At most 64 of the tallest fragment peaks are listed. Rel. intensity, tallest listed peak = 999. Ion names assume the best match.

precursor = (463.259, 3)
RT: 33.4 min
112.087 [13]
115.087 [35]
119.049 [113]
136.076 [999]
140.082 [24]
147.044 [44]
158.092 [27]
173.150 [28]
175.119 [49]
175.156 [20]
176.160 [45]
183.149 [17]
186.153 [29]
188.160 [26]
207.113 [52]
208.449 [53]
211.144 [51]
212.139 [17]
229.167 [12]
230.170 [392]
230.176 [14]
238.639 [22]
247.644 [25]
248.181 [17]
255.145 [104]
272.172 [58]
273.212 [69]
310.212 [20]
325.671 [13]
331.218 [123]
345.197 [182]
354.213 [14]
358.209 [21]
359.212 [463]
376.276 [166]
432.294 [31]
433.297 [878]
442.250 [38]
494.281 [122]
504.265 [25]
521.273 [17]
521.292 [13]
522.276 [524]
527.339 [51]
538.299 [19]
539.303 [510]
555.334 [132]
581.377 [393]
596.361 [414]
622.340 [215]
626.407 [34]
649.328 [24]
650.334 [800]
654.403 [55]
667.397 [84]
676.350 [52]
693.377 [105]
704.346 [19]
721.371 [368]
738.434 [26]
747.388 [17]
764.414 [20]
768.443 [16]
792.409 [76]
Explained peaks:
376.276,y(1) +K(tmt)
433.297,y(2) +G
596.361,y(3) +Y
667.397,y(4) +A
738.434,y(5) +A
359.212,b(1) +(tmt)-E
522.276,b(2) +Y
650.334,b(3) +Q
721.371,b(4) +A
792.409,b(5) +A
504.265,b(2)-18
704.346,b(4)-17
331.218,a(1)
494.281,a(2)
622.340,a(3)
693.377,a(4)
764.414,a(5)
136.076,imm(Y)
230.170,whole tag
Top candidate: (tmt)-EYQAAYGK(tmt)
Posterior probability: 99%
Modified residues: a TMT 6/10/11-plex tag on the N-terminus and a TMT 6/10/11-plex tag on K8
Formula: C58[13C]8H100N12[15N]2O18
Intensity explained: 69%
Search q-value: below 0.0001
From protein: Annexin A3 (ANXA3, P12429)
Organism: Homo sapiens
Precursor neutral mass: 1386.755 Da

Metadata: The sample was prepared from Homo sapiens. Enzyme: trypsin. Precursors were fragmented using HCD; instrument: Q Exactive HF.